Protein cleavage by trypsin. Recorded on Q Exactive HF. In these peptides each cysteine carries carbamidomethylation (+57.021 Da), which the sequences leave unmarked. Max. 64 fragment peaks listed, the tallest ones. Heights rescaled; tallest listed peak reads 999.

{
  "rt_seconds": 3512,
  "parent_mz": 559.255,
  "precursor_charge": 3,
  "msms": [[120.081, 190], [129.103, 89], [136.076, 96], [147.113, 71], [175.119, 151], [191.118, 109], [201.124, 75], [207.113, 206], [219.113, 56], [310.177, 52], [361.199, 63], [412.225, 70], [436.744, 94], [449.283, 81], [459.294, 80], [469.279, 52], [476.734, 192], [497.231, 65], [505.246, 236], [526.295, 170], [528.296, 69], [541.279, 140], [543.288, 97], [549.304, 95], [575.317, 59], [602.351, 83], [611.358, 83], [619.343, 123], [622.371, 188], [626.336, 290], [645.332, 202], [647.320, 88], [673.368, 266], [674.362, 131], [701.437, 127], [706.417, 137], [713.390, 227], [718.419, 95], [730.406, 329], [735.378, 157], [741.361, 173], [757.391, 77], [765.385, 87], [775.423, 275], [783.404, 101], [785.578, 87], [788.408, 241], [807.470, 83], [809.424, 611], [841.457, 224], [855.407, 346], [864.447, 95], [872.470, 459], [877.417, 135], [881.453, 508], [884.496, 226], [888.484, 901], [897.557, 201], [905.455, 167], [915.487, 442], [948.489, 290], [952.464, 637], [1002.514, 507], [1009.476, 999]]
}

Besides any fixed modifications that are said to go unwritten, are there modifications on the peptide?
Negative.

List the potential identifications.
AFGDEFGPNDSQHVR
Conf.: firm, 99%

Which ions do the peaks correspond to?
| m/z | ion |
|---|---|
| 175.119 | y1 |
| 626.336 | y5 |
| 741.361 | y6 |
| 855.407 | y7 |
| 952.464 | y8 |
| 476.734 | y8^2+ |
| 1009.476 | y9 |
| 505.246 | y9^2+ |
| 219.113 | b2 |
| 191.118 | a2 |
| 120.081 | imm(F) |

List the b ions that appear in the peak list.
b2.

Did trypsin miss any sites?
No missed sites.

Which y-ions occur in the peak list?
y1, y5, y6, y7, y8 and y9.

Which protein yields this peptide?
Cation channel family transporter (BN1205_056900, B9PWQ2, Toxoplasma gondii), residues 212 to 226.